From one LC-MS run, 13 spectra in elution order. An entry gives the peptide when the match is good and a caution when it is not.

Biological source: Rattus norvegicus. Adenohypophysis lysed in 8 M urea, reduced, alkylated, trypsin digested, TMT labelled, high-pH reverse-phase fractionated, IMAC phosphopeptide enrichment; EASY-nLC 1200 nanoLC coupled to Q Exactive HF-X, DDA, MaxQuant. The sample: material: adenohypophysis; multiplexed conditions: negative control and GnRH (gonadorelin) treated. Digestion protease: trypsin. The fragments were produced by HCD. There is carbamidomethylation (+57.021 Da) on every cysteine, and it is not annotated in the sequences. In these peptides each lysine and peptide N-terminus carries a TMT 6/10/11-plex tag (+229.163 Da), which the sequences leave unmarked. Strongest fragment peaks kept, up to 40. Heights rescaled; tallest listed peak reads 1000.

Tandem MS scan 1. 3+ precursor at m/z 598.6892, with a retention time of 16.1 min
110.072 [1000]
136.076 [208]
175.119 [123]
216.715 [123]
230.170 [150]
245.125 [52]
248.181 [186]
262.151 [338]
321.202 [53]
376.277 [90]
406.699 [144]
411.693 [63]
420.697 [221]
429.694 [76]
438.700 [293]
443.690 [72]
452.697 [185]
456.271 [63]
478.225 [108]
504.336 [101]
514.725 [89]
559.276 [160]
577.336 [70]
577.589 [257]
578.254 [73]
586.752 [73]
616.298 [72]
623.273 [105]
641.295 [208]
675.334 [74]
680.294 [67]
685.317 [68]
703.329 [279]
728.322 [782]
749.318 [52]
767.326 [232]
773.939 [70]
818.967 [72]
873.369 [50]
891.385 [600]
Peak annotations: 110.072 -> Imm-H, 136.076 -> Imm-Y, 230.170 -> cleaved tag, 321.202 -> y4^2, 376.277 -> y1, 504.336 -> y3, 577.336 -> b8^2
Best candidate: HSIGPYRIHAGK [0.30]; alternatively anything else [0.70]

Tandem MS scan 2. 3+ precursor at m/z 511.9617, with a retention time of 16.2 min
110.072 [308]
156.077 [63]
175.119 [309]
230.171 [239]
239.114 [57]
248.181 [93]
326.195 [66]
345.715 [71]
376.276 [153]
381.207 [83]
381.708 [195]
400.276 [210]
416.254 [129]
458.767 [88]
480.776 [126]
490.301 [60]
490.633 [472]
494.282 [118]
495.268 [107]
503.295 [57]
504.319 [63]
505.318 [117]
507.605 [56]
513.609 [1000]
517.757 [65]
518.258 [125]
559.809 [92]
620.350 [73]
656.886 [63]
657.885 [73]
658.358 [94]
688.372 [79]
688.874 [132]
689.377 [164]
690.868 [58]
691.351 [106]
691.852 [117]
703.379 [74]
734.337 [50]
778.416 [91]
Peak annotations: 175.119 -> y1, 230.171 -> cleaved tag, 503.295 -> y4, 559.809 -> b6^2, 703.379 -> y6
Best candidate: KQ[Deamidated]DAESLQR [0.60]; alternatively anything else [0.40]

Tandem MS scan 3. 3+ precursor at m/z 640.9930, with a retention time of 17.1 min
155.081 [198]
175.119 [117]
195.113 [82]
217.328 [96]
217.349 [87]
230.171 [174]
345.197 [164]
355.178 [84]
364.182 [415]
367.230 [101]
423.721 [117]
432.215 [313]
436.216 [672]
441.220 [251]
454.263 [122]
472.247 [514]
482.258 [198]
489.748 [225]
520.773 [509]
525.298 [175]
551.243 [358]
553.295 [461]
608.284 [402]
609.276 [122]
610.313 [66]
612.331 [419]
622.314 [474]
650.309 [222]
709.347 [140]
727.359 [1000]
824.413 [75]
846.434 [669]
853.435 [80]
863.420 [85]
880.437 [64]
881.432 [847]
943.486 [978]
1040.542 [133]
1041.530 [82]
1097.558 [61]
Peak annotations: 155.081 -> int PG, 175.119 -> y1, 195.113 -> int PP, 230.171 -> cleaved tag, 355.178 -> b5-H2O^2, 364.182 -> b5^2, 367.230 -> b1, 423.721 -> y8^2, 432.215 -> b7-H2O^2, 436.216 -> y4, 441.220 -> b7^2, 454.263 -> b2, 472.247 -> y9^2, 489.748 -> b8^2, 520.773 -> y10^2, 525.298 -> b3, 551.243 -> y5, 612.331 -> b4, 650.309 -> y6, 709.347 -> b5-H2O, 727.359 -> b5, 824.413 -> b6, 846.434 -> y8, 853.435 -> a7, 863.420 -> b7-H2O, 881.432 -> b7, 943.486 -> y9, 1040.542 -> y10, 1097.558 -> y11
Best candidate: HSASDPGPPPVVN[Deamidated]SSSR [0.99]
Modified residues: deamidation on N13
Mass error: +1.6 ppm
Species: Rattus norvegicus

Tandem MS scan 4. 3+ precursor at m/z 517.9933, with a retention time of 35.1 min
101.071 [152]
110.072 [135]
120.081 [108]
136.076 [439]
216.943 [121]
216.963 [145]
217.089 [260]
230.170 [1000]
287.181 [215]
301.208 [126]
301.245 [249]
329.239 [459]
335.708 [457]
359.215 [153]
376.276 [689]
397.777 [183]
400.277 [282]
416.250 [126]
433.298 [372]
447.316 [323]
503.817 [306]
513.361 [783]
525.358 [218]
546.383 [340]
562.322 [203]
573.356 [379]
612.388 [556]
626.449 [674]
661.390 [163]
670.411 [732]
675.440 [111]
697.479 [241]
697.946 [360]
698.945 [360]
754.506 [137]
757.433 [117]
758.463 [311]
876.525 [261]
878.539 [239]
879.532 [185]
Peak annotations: 101.071 -> Imm-Q, 230.170 -> cleaved tag, 287.181 -> y4^2, 301.208 -> b1, 335.708 -> y5^2, 376.276 -> y1, 400.277 -> b2, 433.298 -> y2, 513.361 -> b3, 573.356 -> y4, 626.449 -> b4, 670.411 -> y5, 697.479 -> b5, 754.506 -> b6
Best candidate: AVLIAGQPGT[Dehydrated]GK [0.90]
Modified residues: dehydration on T10
Mass error: +2.0 ppm
Species: Rattus norvegicus

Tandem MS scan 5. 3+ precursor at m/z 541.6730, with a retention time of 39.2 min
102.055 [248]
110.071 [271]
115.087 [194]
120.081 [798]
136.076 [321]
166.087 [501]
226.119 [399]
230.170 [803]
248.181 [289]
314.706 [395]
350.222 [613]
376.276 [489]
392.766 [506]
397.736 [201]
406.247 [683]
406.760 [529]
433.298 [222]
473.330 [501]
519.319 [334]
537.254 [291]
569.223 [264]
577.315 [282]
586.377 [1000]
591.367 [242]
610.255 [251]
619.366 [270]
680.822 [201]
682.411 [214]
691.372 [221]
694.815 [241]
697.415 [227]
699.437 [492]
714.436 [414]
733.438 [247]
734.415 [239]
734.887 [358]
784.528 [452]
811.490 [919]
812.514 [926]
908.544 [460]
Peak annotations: 102.055 -> Imm-E, 226.119 -> int PQ, 230.170 -> cleaved tag, 314.706 -> b3^2, 350.222 -> b4^2, 376.276 -> y1, 397.736 -> y5-NH3^2, 406.247 -> y5^2, 406.760 -> b5^2, 519.319 -> b7^2, 586.377 -> y3, 619.366 -> y9^2, 682.411 -> b4-NH3, 697.415 -> y4-NH3, 699.437 -> b4, 714.436 -> y4, 784.528 -> a5, 811.490 -> y5, 812.514 -> b5
Best candidate: RIEAIPQID[Dehydrated]K [0.90]
Modified residues: dehydration on D9
Mass error: +3.1 ppm
Species: Schistosoma japonicum

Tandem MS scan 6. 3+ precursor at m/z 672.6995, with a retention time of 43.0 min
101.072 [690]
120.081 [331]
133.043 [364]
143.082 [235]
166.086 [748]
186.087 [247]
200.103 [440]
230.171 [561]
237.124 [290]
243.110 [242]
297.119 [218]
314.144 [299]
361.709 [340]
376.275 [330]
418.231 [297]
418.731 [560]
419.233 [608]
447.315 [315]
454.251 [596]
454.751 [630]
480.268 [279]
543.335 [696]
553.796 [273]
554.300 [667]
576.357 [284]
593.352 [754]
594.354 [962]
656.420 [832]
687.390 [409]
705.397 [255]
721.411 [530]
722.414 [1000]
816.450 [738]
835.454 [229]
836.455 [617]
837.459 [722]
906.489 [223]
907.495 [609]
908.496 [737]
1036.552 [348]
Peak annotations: 133.043 -> Imm-C(cam), 230.171 -> cleaved tag, 376.275 -> y1, 447.315 -> y2, 543.335 -> b3, 576.357 -> y3, 656.420 -> b4, 687.390 -> y4-H2O, 705.397 -> y4, 816.450 -> b5, 836.455 -> y13^2
Best candidate: DVVICPDT[Dehydrated]SLEEAK [0.40]; alternatively DVVICPD[Dehydrated]TSLEEAK [0.25]; alternatively DVVICPDTS[Dehydrated]LEEAK [0.15]; alternatively DVVICPDTSLE[Dehydrated]EAK [0.05]
Species: Rattus norvegicus

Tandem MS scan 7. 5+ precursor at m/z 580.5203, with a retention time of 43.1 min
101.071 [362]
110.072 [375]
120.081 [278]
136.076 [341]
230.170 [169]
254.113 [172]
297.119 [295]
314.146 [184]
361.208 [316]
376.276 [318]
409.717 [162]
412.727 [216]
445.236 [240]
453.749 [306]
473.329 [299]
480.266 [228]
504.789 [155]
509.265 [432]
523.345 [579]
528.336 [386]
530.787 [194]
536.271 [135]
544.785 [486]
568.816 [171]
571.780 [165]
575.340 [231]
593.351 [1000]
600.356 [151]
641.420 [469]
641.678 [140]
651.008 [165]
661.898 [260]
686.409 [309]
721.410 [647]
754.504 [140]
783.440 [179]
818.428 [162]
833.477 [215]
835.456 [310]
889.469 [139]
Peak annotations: 101.071 -> Imm-Q, 110.072 -> Imm-H, 120.081 -> Imm-F, 136.076 -> Imm-Y, 230.170 -> cleaved tag, 314.146 -> int NAQ, 376.276 -> y1, 412.727 -> b6^2, 504.789 -> b8^2, 523.345 -> y2, 568.816 -> b9^2, 600.356 -> b4, 651.008 -> b16^3, 686.409 -> y3, 833.477 -> y4
Best candidate: EALGHSIAQLNAQHNHIFYFK isolated at M+2 [0.45]; alternatively EALGHSIAQLNAQHNHLFYFK isolated at M+2 [0.45]

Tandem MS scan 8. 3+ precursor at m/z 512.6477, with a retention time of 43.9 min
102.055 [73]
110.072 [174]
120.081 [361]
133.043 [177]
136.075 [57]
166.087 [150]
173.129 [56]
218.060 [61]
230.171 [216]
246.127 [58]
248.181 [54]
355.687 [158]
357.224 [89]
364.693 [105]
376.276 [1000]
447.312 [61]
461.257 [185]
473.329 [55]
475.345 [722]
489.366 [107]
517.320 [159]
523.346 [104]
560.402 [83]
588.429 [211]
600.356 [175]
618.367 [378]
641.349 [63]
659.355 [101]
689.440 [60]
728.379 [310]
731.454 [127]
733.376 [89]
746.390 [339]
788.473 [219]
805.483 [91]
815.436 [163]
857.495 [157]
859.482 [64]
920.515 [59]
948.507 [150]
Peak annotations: 133.043 -> Imm-C(cam), 218.060 -> int GC, 230.171 -> cleaved tag, 376.276 -> y1, 475.345 -> y2, 517.320 -> b3, 588.429 -> y3, 600.356 -> b4-H2O, 618.367 -> b4, 731.454 -> b5, 788.473 -> b6, 805.483 -> y5, 920.515 -> a7, 948.507 -> b7
Best candidate: STVTLGCLVK [0.99]
Modified residues: only the fixed ones
Mass error: +3.5 ppm
Specificity: one end was not made by the enzyme

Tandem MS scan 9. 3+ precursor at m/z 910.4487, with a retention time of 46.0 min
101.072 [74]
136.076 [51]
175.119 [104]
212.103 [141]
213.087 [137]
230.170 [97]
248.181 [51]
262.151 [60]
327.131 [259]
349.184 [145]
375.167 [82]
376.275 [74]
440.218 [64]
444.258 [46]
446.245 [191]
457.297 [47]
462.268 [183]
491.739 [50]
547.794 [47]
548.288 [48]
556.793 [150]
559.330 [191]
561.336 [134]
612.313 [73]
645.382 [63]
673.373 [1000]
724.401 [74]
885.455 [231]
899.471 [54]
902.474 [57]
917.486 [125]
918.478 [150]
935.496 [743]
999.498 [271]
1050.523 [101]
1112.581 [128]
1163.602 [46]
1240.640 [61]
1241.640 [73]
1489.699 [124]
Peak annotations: 101.072 -> Imm-Q, 136.076 -> Imm-Y, 175.119 -> y1, 212.103 -> int NP, 213.087 -> int PD, 230.170 -> cleaved tag, 262.151 -> y2, 327.131 -> int NPD, 349.184 -> y3, 375.167 -> int PNY, 440.218 -> int DLNP, 444.258 -> y4-H2O, 446.245 -> b2, 462.268 -> y4, 559.330 -> b3, 561.336 -> y5, 645.382 -> a4, 673.373 -> b4, 724.401 -> y6, 885.455 -> b6, 917.486 -> y8-H2O, 918.478 -> y8-NH3, 935.496 -> y8, 999.498 -> b7, 1050.523 -> y9, 1112.581 -> b8, 1163.602 -> y10, 1240.640 -> b9, 1241.640 -> b9+i, 1489.699 -> y14
Best candidate: TDLNPDNLQGGDD[Dehydrated]LDPNYVLSSR [0.45]; alternatively TDLNPDNLQGGD[Dehydrated]DLDPNYVLSSR [0.45]
Species: Rattus norvegicus

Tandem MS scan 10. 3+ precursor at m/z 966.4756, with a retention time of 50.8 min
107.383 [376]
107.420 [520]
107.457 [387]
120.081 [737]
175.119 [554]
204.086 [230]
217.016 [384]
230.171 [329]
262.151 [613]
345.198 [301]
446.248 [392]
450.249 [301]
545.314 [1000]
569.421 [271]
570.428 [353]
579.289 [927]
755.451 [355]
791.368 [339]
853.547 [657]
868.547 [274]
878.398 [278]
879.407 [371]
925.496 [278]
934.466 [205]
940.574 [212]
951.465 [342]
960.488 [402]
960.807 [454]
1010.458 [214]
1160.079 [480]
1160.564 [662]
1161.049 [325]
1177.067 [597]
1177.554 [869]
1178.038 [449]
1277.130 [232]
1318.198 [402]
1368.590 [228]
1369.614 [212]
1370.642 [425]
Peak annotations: nothing assigned
Best candidate: none found

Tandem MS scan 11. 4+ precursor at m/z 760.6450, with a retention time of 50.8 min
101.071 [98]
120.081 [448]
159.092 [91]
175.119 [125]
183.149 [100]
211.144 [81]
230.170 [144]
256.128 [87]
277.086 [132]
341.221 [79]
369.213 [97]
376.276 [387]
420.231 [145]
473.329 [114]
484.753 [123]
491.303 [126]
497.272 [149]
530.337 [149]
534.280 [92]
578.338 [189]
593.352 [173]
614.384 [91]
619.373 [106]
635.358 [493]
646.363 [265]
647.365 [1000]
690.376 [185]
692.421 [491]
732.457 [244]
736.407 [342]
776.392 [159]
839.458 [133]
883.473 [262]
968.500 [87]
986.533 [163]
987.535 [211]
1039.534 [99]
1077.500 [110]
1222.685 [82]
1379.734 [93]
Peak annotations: 101.071 -> Imm-Q, 120.081 -> Imm-F, 183.149 -> int LP-CO, 211.144 -> int LP, 230.170 -> cleaved tag, 256.128 -> int PTG, 277.086 -> int M[Oxidation]E, 369.213 -> int LPTG, 376.276 -> y1, 491.303 -> y2, 497.272 -> y7-H2O^2, 578.338 -> y3, 593.352 -> b3, 635.358 -> y4, 690.376 -> y11^2, 692.421 -> b4, 736.407 -> y5, 839.458 -> b5, 883.473 -> y6, 968.500 -> b6, 1039.534 -> b7, 1379.734 -> y11
Best candidate: YSLVM[Oxidation]EADSGTFLPTGLQFTGSDK isolated at M+1 [0.99]
Modified residues: oxidation on M5
Species: Rattus norvegicus

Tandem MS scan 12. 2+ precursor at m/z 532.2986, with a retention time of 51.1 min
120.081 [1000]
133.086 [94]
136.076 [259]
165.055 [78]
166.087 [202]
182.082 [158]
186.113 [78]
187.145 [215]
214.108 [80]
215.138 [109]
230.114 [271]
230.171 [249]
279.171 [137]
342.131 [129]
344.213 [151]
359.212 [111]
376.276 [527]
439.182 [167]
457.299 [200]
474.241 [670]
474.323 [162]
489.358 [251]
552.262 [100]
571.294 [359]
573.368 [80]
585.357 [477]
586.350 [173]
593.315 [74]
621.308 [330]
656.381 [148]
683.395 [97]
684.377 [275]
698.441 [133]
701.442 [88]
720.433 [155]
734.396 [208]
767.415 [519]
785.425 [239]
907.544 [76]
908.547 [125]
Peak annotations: 120.081 -> Imm-F, 166.087 -> y1, 230.171 -> cleaved tag, 279.171 -> y2, 359.212 -> b1, 474.241 -> b2, 571.294 -> b3, 656.381 -> a4, 684.377 -> b4, 767.415 -> b5-H2O, 785.425 -> b5
Best candidate: EDPITLF [0.99]
Modified residues: only the fixed ones
Mass error: +2.5 ppm
Specificity: one end was not made by the enzyme

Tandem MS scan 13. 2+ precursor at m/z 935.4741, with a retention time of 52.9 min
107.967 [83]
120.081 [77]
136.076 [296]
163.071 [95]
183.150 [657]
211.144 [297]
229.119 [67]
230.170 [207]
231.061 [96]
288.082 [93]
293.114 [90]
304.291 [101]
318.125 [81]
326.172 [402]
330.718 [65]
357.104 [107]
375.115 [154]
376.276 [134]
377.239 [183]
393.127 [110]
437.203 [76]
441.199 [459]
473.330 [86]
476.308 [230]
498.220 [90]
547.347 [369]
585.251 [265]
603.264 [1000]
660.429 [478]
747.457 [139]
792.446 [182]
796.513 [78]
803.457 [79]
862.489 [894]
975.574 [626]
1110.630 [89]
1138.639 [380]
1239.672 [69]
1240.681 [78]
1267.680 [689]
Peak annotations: 120.081 -> Imm-F, 136.076 -> Imm-Y, 163.071 -> y2, 183.150 -> int PI-CO, 211.144 -> int PI, 229.119 -> int DL, 230.170 -> cleaved tag, 231.061 -> int DD, 288.082 -> int DDG, 293.114 -> int YE, 326.172 -> int PID, 375.115 -> y4-H2O, 377.239 -> b1, 393.127 -> y4, 441.199 -> int PIDD, 476.308 -> b2, 498.220 -> int PIDDG, 547.347 -> b3, 585.251 -> y6-H2O, 603.264 -> y6, 660.429 -> b4, 747.457 -> b5, 862.489 -> b6, 975.574 -> b7, 1138.639 -> b8, 1267.680 -> b9
Best candidate: FVAISDLYEPIDDGS [0.99]
Modified residues: only the fixed ones
Mass error: +4.8 ppm
Species: Rattus norvegicus
Specificity: one end was not made by the enzyme